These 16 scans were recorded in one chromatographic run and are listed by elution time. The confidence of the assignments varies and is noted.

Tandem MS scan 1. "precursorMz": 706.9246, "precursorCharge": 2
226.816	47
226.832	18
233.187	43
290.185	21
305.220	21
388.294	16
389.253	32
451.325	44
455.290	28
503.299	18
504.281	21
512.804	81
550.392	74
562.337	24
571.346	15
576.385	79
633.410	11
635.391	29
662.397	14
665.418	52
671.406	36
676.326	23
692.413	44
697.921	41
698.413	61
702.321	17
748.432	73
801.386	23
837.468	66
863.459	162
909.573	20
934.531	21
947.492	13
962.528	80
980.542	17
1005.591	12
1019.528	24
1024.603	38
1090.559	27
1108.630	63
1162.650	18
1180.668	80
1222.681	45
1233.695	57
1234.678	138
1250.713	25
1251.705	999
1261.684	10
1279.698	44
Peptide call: (ac)-MAAK(tmtpro)DVK(tmtpro) - 25% or anything else - 75%
Annotation: 451.325 = y1+; 550.392 = y2+; 665.418 = y3+; 697.921 = precursor-H2O++; 698.413 = precursor-NH3++; 748.432 = b4+; 863.459 = b5+; 934.531 = a6+; 962.528 = b6+

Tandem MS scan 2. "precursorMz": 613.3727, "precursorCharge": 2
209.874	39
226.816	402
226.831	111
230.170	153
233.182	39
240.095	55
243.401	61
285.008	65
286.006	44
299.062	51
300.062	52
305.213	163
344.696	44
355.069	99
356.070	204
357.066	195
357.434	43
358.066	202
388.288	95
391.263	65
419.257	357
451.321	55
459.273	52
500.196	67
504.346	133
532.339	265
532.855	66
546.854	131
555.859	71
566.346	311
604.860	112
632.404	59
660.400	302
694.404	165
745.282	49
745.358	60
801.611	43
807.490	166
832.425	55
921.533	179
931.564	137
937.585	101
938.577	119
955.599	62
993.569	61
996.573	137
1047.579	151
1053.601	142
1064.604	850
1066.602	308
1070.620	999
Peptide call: none found

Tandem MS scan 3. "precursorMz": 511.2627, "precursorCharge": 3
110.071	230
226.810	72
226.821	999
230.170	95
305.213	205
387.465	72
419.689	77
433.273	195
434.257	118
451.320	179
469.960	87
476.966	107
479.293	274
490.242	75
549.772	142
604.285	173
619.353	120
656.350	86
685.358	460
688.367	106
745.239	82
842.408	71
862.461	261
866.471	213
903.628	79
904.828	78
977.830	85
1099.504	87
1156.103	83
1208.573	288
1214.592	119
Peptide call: (tmtpro)-QWATHNMSPR - 90%
Modified residues: a TMTpro tag on the N-terminus
Calculated monoisotopic mass: 1530.7686 Da
Annotation: 110.071 = imm. H; 305.213 = tag ion; 433.273 = b1+; 490.242 = y4+; 604.285 = y5+; 619.353 = b2+; 1099.504 = y9+

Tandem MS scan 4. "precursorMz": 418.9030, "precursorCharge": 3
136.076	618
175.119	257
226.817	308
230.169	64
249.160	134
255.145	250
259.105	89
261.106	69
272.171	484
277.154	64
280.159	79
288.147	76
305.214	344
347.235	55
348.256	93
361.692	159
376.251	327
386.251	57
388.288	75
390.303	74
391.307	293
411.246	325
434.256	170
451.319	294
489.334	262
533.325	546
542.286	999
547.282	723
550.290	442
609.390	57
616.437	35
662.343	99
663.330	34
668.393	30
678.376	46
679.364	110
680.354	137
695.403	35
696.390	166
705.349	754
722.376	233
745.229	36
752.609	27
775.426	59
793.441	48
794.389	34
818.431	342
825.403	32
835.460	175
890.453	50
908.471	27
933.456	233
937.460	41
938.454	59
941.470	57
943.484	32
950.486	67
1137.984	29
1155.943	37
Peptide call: (tmtpro)-DLYMRPR - 85% or anything else - 15%
Modified residues: a TMTpro tag on the N-terminus
Calculated monoisotopic mass: 1253.6875 Da
Annotation: 136.076 = imm. Y; 175.119 = y1+; 249.160 = int. LY-CO; 255.145 = y2-NH3+; 272.171 = y2+; 277.154 = int. LY; 280.159 = y4++; 288.147 = int. MR; 305.214 = tag ion; 361.692 = y5++; 411.246 = y3-NH3+; 533.325 = b2+; 542.286 = y4-NH3+; 668.393 = a3+; 678.376 = b3-H2O+; 696.390 = b3+; 705.349 = y5-NH3+; 722.376 = y5+; 818.431 = y6-NH3+; 835.460 = y6+

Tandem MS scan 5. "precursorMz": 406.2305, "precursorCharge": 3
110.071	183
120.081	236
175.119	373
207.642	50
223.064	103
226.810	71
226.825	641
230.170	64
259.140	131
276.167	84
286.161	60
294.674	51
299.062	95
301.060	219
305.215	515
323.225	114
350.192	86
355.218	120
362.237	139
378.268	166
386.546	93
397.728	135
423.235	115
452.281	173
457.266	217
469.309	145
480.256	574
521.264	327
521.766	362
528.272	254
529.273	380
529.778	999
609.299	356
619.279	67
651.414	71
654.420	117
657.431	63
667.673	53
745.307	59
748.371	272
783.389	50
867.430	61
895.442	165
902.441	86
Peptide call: (tmtpro)-FREGFTR - 98%
Modified residues: a TMTpro tag on the N-terminus
Calculated monoisotopic mass: 1215.6685 Da
Annotation: 120.081 = imm. F; 175.119 = y1+; 259.140 = y2-NH3+; 276.167 = y2+; 305.215 = tag ion; 397.728 = b4++; 423.235 = y3+; 452.281 = b1+; 480.256 = y4+; 609.299 = y5+; 748.371 = y6-NH3+

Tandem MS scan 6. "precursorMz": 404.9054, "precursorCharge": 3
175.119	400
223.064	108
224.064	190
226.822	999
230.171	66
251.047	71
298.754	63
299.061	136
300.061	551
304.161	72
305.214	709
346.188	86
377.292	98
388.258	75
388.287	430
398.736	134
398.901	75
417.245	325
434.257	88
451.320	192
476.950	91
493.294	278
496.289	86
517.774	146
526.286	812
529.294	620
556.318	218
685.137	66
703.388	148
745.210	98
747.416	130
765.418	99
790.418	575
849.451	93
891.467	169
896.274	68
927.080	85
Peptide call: (tmtpro)-TSFRLER - 75% or anything else - 25%
Annotation: 175.119 = y1+; 304.161 = y2+; 305.214 = tag ion; 398.736 = b4++; 398.901 = precursor-H2O+++; 417.245 = y3+; 493.294 = b2+; 556.318 = y4-NH3+; 703.388 = y5-NH3+; 790.418 = y6-NH3+

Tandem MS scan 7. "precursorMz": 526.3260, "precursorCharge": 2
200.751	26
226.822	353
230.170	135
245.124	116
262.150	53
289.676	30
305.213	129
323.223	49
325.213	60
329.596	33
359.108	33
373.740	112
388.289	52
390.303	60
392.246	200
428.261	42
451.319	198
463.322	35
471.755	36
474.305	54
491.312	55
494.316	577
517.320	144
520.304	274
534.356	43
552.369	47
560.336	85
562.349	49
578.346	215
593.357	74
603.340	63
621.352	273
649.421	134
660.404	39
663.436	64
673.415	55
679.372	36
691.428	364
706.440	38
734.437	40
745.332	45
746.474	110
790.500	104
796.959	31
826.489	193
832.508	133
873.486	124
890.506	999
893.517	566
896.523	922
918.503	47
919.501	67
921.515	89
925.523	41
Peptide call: (tmtpro)-SVSLVSR - 70% or anything else - 30%
Annotation: 245.124 = y2-NH3+; 262.150 = y2+; 305.213 = tag ion; 392.246 = b1+; 463.322 = a2+; 474.305 = y4+; 491.312 = b2+; 517.320 = precursor-H2O++; 560.336 = b3-H2O+; 578.346 = b3+; 660.404 = y6+; 663.436 = a4+; 673.415 = b4-H2O+; 691.428 = b4+; 790.500 = b5+

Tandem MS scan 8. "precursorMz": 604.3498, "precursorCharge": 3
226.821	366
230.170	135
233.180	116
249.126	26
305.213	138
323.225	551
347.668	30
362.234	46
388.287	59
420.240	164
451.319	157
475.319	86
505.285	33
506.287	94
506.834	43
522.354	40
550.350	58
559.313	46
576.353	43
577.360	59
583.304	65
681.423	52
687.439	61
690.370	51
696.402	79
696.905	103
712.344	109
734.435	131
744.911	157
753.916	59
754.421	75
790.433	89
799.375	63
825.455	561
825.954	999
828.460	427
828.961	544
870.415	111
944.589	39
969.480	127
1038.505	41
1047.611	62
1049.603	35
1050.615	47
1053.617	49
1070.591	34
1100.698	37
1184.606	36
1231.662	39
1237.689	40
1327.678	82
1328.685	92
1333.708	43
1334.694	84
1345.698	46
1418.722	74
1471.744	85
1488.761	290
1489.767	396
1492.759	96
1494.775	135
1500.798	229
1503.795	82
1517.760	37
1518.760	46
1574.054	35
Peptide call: (tmtpro)-DYEESK(tmtpro)K(tmtpro) - 25% or anything else - 75%
Annotation: 305.213 = tag ion; 420.240 = b1+; 451.319 = y1+; 550.350 = y4++; 583.304 = b2+; 696.402 = y6++; 696.905 = y6++ M+1; 712.344 = b3+

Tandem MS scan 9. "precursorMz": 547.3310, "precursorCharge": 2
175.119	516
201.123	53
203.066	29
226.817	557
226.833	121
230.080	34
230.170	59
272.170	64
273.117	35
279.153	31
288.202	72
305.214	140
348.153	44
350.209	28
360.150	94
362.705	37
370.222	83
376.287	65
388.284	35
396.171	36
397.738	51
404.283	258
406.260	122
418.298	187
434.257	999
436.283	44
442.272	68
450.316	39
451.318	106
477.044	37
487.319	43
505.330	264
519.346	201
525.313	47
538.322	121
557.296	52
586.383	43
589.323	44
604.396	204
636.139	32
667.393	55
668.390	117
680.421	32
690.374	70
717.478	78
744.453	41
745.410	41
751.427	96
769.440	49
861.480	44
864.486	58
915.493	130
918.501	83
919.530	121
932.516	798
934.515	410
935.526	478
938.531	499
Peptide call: (tmtpro)-VTVLSDR - 70% or anything else - 30%
Annotation: 175.119 = y1+; 273.117 = y2-NH3+; 305.214 = tag ion; 360.150 = y3-NH3+; 376.287 = a1+; 404.283 = b1+; 487.319 = b2-H2O+; 505.330 = b2+; 538.322 = precursor-H2O++; 586.383 = b3-H2O+; 589.323 = y5+; 604.396 = b3+; 690.374 = y6+; 717.478 = b4+; 919.530 = b6+

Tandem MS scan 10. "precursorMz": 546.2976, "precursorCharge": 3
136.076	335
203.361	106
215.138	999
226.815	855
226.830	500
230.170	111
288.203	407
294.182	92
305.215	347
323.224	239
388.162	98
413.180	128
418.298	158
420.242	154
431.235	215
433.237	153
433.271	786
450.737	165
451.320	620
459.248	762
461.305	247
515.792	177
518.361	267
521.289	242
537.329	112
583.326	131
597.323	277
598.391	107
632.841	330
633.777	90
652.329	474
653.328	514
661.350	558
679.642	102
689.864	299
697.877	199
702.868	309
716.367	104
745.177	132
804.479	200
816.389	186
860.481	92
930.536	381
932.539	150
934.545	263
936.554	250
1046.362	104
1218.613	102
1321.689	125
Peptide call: (tmtpro)-GHRFDIYAGTPV - 75% or anything else - 25%
Annotation: 136.076 = imm. Y; 215.138 = y2+; 305.215 = tag ion; 450.737 = b5-NH3++; 459.248 = b5++; 515.792 = b6++; 597.323 = b7++; 632.841 = b8++; 661.350 = b9++; 702.868 = b10-H2O++; 1321.689 = b9+

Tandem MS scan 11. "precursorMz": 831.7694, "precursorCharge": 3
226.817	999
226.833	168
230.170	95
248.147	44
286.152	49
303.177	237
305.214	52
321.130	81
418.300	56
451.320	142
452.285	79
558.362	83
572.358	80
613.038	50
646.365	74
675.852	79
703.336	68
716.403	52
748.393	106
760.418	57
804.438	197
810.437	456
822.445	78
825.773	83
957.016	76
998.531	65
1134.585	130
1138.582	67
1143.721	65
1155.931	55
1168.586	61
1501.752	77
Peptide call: (tmtpro)-FYDK(tmtpro)EGM(ox)PVVADVDQR - 90%
Modified residues: a TMTpro tag on the N-terminus, a TMTpro tag on K4 and oxidation on M7
Calculated monoisotopic mass: 2492.2867 Da
Annotation: 286.152 = y2-NH3+; 303.177 = y2+; 305.214 = tag ion; 452.285 = b1+; 646.365 = b5++; 703.336 = y6+; 748.393 = b7++; 810.437 = precursor-CH4SO+++; 825.773 = precursor-H2O+++; 998.531 = y9+; 1138.582 = y11-CH4SO+

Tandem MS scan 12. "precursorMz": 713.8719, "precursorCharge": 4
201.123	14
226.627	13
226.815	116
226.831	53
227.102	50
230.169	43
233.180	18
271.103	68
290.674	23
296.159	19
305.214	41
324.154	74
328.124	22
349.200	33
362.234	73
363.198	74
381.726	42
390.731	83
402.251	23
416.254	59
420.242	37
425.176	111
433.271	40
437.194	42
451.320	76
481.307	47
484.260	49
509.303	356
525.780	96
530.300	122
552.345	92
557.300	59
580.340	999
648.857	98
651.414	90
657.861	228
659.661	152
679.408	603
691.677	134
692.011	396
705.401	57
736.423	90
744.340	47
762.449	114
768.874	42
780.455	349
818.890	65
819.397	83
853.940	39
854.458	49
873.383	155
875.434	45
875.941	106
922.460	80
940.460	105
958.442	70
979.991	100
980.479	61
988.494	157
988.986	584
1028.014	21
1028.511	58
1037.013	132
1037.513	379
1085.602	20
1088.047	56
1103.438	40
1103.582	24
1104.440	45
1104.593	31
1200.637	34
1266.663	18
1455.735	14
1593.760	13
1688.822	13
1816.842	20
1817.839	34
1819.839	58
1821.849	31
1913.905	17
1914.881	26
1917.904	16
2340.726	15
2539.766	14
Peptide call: unidentified

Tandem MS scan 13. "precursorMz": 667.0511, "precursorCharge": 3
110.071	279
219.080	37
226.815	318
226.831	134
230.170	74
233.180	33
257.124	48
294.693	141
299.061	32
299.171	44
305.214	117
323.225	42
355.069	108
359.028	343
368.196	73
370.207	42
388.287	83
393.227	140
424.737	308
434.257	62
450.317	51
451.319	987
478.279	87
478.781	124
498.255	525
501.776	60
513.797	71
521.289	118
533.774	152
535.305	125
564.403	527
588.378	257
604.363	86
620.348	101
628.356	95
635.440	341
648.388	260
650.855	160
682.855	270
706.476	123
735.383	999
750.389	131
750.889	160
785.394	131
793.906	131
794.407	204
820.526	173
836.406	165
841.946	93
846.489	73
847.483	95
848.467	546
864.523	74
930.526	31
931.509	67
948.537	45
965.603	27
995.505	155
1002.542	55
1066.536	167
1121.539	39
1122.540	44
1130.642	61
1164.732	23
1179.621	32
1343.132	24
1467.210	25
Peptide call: (tmtpro)-EEDFAVLAANALK(tmtpro) - 65% or anything else - 35%
Annotation: 257.124 = int. AAN; 299.171 = int. NAL; 305.214 = tag ion; 370.207 = int. LAAN; 434.257 = b1+; 451.319 = y1+; 535.305 = a2+; 564.403 = y2+; 635.440 = y3+; 820.526 = y5+; 995.505 = b6+; 1179.621 = b8+

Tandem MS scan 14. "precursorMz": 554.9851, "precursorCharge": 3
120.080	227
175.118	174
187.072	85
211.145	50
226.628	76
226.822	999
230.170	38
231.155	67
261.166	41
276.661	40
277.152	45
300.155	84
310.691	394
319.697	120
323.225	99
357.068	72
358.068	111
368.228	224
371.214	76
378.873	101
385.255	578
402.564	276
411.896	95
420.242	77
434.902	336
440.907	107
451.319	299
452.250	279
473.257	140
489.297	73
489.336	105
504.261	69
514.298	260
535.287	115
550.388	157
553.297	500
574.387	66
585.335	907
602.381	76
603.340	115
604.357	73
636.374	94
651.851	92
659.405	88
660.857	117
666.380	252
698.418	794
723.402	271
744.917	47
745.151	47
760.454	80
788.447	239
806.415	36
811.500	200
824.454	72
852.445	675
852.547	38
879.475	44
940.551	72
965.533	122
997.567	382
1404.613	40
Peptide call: (tmtpro)-M(ox)TIGEIIAEPLR - 99%
Modified residues: a TMTpro tag on the N-terminus and oxidation on M1
Calculated monoisotopic mass: 1661.9347 Da
Annotation: 175.118 = y1+; 187.072 = int. GE; 211.145 = int. PL; 300.155 = int. IGE; 368.228 = y3-NH3+; 385.255 = y3+; 452.250 = b1+; 489.297 = b2-CH4SO+; 514.298 = y4+; 535.287 = b2-H2O+; 553.297 = b2+; 585.335 = y5+; 602.381 = b3-CH4SO+; 659.405 = b4-CH4SO+; 666.380 = b3+; 698.418 = y6+; 723.402 = b4+; 788.447 = b5-CH4SO+; 811.500 = y7+; 824.454 = a5+; 852.445 = b5+; 940.551 = y8+; 965.533 = b6+; 997.567 = y9+

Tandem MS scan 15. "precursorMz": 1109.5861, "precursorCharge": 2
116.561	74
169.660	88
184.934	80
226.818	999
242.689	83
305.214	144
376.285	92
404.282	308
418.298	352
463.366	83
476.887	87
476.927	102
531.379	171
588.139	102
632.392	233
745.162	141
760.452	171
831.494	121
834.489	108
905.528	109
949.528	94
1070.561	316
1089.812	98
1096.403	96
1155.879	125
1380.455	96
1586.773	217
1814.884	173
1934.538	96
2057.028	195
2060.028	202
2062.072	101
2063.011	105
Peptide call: (tmtpro)-VIDTTAAGDSFSAGYLAVR - 90%
Modified residues: a TMTpro tag on the N-terminus
Calculated monoisotopic mass: 2217.1602 Da
Annotation: 305.214 = tag ion; 376.285 = a1+; 404.282 = b1+; 632.392 = b3+; 834.489 = b5+; 905.528 = b6+; 1070.561 = y10+; 1586.773 = y16+; 1814.884 = y18+

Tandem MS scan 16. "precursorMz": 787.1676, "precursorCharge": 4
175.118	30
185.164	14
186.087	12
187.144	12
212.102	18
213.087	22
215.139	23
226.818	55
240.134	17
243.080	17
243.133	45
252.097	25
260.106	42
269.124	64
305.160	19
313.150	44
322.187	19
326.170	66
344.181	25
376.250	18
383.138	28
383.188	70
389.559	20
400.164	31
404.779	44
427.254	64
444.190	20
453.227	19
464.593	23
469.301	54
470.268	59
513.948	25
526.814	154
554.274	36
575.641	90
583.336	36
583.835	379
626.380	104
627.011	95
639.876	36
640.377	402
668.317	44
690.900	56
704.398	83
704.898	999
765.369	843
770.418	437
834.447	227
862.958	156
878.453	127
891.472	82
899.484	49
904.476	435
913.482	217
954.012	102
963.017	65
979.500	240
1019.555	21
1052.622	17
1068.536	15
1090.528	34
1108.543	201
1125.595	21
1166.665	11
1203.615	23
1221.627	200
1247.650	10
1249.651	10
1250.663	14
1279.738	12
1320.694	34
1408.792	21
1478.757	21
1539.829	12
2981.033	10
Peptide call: (tmtpro)-AK(tmtpro)EDNIEMQGTVLETLPNTMFR - 99%
Modified residues: a TMTpro tag on the N-terminus and a TMTpro tag on K2
Calculated monoisotopic mass: 3144.6445 Da
Annotation: 175.118 = y1+; 186.087 = int. QG; 187.144 = int. TL-CO; 212.102 = int. PN; 215.139 = int. TL; 243.133 = int. IE; 260.106 = int. MQ; 305.160 = y2-NH3+; 313.150 = int. PNT; 322.187 = y2+; 326.170 = int. LET-H2O; 344.181 = int. LET; 376.250 = b1+; 383.188 = y6++; 404.779 = b2++; 444.190 = int. PNTM; 453.227 = y3+; 469.301 = b3++; 526.814 = b4++; 554.274 = y4+; 583.835 = b5++; 640.377 = b6++; 668.317 = y5+; 704.898 = b7++; 765.369 = y6+; 770.418 = b8++; 834.447 = b9++; 862.958 = b10++; 878.453 = y7+; 904.476 = b11-H2O++; 913.482 = b11++; 954.012 = b12-H2O++; 963.017 = b12++; 979.500 = y8+; 1019.555 = b13++; 1052.622 = b4+; 1090.528 = y9-H2O+; 1108.543 = y9+; 1125.595 = b15-H2O++; 1166.665 = b5+; 1203.615 = y10-H2O+; 1221.627 = y10+; 1279.738 = b6+; 1320.694 = y11+; 1408.792 = b7+; 1478.757 = y13+; 1539.829 = b8+

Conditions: Proteolytic enzyme: trypsin. The measurements were made on Orbitrap Fusion Lumos.